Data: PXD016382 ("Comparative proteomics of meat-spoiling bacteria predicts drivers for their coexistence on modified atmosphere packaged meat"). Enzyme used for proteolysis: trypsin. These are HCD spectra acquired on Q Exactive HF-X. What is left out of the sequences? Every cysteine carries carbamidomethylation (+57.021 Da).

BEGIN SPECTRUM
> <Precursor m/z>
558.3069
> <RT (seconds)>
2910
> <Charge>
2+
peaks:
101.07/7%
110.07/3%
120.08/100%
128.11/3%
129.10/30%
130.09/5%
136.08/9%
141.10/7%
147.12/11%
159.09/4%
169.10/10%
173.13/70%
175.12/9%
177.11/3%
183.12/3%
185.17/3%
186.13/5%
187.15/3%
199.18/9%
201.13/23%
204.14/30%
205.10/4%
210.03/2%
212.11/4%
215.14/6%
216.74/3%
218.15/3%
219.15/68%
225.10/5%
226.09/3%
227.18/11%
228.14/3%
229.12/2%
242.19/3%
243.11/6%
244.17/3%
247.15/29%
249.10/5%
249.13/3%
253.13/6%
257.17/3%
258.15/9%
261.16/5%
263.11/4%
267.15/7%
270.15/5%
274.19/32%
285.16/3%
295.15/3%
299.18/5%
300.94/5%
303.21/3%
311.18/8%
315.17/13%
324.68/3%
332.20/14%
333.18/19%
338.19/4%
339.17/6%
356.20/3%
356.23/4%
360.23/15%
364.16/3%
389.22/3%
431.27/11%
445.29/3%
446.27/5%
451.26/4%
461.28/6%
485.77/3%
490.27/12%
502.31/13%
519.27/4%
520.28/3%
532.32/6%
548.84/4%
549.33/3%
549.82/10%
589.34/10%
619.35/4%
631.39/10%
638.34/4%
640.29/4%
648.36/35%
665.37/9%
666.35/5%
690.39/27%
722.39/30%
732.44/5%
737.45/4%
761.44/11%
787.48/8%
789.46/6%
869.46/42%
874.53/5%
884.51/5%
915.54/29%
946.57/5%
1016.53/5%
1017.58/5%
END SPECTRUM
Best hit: VFFGYAAGVGK - 0.99
Mods: none; Molecular formula: C55H78N12O13; Monoisotopic mass: 1114.5811 Da; Share of listed intensity explained: 40%; Bonds covered: 10 of 10; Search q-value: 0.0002; Neutral mass: 1114.599 Da; Stretches of unproven order: none
Fragment annotation: 120.08 = imm. F, 219.15 = a2, 869.46 = y9, 204.14 = y2, 129.10 = y1-18, 722.39 = y8, 247.15 = b2, 360.23 = y4, 502.31 = y6, 147.12 = y1, 431.27 = y5, 665.37 = y7, 136.08 = imm. Y, 130.09 = y1-17, 1016.53 = y10, 186.13 = y2-18, 299.18 = int. AAGV, 285.16 = int. AGVG, 228.14 = int. AGV, 303.21 = y3
Probably co-isolated: LKNPNLGFVTVTDVR, charge 3, m/z 558.33; its peaks: 175.12 = y1, 242.19 = b2, 274.19 = y2, 356.23 = b3, 389.22 = y3, 490.27 = y4, 589.34 = y5, 690.39 = y6, 737.45 = b7, 789.46 = y7, 884.51 = b8